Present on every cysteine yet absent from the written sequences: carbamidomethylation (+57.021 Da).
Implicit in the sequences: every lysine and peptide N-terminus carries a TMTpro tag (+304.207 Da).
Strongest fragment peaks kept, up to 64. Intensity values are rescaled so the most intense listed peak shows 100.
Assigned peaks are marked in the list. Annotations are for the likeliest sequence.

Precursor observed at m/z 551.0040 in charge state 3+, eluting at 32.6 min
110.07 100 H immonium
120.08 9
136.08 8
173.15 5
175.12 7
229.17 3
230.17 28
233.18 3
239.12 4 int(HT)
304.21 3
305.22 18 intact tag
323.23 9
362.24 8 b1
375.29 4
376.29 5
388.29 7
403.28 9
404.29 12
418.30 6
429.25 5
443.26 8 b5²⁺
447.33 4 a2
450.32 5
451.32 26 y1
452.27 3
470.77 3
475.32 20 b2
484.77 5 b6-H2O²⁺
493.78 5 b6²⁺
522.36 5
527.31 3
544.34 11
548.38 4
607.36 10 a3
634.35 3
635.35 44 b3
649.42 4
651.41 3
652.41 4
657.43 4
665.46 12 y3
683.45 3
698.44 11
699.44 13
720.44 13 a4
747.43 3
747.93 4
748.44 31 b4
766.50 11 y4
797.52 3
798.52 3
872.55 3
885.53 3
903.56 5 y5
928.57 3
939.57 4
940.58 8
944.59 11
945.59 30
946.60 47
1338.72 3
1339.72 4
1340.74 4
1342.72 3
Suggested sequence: GICIHTLTK 99%
Elemental formula: C61[13C]14H129N15[15N]4O19S; Calculated monoisotopic mass: 1649.9784 Da; Error: +7.1 ppm; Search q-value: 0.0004; From protein: F-box-like/WD repeat-containing protein TBL1XR1 (Tbl1xr1, Q8BHJ5); Protein's organism: Mus musculus; Measured neutral mass: 1649.990 Da

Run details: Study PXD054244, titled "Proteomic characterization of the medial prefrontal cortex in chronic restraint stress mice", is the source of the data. Species: Mus musculus. Recorded for this sample: material: medial prefrontal cortex. Digestion of the proteins employed trypsin. Note that the instrument was Orbitrap Fusion Lumos.